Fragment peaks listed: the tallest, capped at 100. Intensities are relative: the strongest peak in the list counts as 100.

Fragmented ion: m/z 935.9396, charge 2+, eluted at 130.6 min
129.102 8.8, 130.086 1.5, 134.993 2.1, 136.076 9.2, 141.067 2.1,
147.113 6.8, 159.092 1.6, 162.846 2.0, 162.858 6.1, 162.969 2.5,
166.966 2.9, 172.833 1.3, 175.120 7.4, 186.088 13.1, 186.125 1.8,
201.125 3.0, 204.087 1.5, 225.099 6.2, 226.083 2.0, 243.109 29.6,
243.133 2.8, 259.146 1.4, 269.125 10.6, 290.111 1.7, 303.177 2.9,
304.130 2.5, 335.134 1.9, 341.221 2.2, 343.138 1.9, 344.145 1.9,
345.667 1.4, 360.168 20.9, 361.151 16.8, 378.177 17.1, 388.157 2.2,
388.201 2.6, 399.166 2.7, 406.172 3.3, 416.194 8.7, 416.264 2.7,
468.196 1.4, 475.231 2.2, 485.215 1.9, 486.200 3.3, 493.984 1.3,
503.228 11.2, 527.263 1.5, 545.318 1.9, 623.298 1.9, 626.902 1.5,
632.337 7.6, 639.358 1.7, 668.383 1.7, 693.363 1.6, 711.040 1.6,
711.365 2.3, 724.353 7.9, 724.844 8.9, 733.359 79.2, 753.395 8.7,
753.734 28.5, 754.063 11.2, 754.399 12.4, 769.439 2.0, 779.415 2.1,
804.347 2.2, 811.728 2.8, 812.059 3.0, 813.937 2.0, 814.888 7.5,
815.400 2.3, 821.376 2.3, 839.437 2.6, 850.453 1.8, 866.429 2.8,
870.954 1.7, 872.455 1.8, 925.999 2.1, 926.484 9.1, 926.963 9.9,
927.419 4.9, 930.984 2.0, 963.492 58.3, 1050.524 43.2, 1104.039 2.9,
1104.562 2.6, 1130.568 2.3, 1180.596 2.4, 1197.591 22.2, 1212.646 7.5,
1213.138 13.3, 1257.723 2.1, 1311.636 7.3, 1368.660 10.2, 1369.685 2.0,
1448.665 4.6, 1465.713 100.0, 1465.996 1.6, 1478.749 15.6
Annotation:
175.120,y1
303.177,y2
416.264,y3
632.337,y5
779.415,y6
866.429,y7
963.492,y8
1050.524,y9
1197.591,y10
1311.636,y11
1368.660,y12
1465.713,y13
733.359,y13²⁺
814.888,y14²⁺
186.088,b2
243.109,b3
406.172,b4
503.228,b5
724.353,y13-H2O²⁺
724.844,y13-NH3²⁺
225.099,b3-H2O
226.083,b3-NH3
388.157,b4-H2O
485.215,b5-H2O
486.200,b5-NH3
378.177,a4
475.231,a5
927.419,precursor-NH3²⁺
243.133,internal EL
269.125,internal PGN
335.134,internal NGY
416.194,internal PGNF
136.076,Imm-Y
Suggested sequence: ANGYPGNFSPSFSELQR - very strong, 99%
Intensity explained: 64%; Bonds covered: 14 of 16; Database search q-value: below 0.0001; Organism: Mus musculus; Residues the ladder does not order: A1-N2, S13-E14

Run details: Sample organism: Mus musculus. Conditions of this sample: material: primary hepatocytes; genotype: liver-specific Cluh knockout. Digested with trypsin. Instrument: Q Exactive; fragmentation: HCD.